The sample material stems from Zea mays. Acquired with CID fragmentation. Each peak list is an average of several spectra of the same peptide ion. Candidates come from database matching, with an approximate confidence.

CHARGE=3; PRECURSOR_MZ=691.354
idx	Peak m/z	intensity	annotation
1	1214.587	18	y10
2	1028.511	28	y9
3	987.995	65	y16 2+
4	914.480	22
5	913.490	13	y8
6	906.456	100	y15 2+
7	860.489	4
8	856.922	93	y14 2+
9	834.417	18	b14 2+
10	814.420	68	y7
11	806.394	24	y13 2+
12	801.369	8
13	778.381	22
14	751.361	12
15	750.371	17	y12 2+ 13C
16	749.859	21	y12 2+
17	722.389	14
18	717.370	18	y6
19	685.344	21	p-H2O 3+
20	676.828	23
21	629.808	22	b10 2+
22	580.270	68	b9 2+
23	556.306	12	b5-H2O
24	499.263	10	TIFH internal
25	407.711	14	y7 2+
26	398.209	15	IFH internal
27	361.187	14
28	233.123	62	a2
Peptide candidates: {"PYVTIFHWDVPQALEEK": "99%"}
Intensity explained: 86%